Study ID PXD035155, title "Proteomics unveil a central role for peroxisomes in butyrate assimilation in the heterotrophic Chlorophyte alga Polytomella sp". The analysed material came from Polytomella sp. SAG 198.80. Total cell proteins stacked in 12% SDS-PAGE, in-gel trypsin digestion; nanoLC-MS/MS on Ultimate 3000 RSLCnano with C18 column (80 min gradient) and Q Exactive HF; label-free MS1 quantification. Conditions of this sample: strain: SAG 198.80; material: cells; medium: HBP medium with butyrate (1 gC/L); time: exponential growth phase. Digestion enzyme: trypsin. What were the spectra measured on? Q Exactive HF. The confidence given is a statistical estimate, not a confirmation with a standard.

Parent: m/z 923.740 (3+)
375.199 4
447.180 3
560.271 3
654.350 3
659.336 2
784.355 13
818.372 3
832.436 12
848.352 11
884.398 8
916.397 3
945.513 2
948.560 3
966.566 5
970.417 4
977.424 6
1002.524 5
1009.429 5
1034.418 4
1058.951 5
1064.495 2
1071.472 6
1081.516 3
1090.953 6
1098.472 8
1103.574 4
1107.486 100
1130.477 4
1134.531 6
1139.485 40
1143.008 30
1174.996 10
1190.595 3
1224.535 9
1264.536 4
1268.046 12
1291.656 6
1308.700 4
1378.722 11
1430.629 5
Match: GLSYAPYADLVWFETGEPNM(ox)DEAR plus a sodium ion in place of a proton (+21.982 Da), site not determined
Match probability: 0.40
Also possible: something unlisted (confidence 0.60)
Measured neutral mass: 2768.198 Da
Fragment assignments: 375.199 (y3 +EAR), 848.352 (y7), 1034.418 (y9 +GE), 1009.429 (y17 2+), 1090.953 (y18 2+ +Y), 1139.485 (y19 2+ +P), 1174.996 (y20 2+ +A), 784.355 (y7-CH4SO), 970.417 (y9-CH4SO), 1071.472 (y10-CH4SO), 977.424 (y17-CH4SO 2+), 1107.486 (y19-CH4SO 2+), 1130.477 (y19-H2O 2+), 1143.008 (y20-CH4SO 2+)